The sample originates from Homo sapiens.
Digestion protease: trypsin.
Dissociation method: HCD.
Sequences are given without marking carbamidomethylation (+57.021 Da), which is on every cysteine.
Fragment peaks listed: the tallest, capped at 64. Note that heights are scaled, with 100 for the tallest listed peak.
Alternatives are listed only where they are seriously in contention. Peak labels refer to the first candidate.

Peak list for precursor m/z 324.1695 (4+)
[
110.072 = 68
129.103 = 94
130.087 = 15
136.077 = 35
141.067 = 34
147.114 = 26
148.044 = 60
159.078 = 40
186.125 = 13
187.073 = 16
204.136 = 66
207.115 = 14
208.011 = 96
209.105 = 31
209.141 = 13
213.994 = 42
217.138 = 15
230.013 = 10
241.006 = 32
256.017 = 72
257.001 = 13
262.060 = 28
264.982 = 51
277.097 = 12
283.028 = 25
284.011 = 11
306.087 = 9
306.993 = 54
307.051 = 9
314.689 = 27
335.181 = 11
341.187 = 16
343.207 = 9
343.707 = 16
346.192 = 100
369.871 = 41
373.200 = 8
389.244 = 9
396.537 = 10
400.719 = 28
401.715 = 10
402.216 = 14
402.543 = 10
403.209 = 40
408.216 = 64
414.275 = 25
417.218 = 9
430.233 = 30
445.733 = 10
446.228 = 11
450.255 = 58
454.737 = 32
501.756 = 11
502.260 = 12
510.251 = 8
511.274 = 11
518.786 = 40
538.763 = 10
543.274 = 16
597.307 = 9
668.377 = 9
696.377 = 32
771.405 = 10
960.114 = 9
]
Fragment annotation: {"y1": 147.114, "y2": 204.136, "y4": 430.233, "y6(2+)": 343.207, "y7(2+)": 400.719, "y8(2+)": 450.255, "y9(2+)": 518.786, "y9(3+)": 346.192, "y10(3+)": 369.871, "y11(3+)": 408.216, "b2": 187.073, "y1-H2O": 129.103, "y1-NH3": 130.087, "y2-H2O": 186.125, "y6-NH3": 668.377, "a2": 159.078, "imm. H": 110.072}
Peptide call: ADAHVN(+0.98)RVPEGK 0.99
Modified residues: deamidation on N6 | Calculated monoisotopic mass: 1292.6473 Da | Precursor error: +1.2 ppm | Bonds covered: 9 of 11 | Measured neutral mass: 1292.649 Da | Residues the ladder does not order: R7-V8, P9-E10